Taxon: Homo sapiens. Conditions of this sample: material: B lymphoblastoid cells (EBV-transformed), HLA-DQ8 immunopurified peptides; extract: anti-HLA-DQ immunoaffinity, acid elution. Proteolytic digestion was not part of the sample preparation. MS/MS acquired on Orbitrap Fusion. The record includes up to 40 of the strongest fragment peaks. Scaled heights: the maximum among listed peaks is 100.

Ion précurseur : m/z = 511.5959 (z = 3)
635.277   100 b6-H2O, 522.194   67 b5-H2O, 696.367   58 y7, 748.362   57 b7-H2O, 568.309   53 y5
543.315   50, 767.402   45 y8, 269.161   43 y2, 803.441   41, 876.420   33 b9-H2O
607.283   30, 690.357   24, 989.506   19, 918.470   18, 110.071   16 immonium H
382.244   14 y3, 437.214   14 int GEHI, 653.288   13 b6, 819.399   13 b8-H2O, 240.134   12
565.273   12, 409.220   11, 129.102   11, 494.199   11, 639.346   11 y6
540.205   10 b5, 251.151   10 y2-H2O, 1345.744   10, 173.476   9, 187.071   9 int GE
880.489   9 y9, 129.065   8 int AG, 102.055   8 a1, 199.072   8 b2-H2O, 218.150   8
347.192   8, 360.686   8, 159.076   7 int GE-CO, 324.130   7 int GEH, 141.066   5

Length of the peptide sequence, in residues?
Residues: 15.

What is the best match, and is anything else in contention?
ESGEHIIAGAGELHL - 0.99

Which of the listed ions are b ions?
b5 and b6.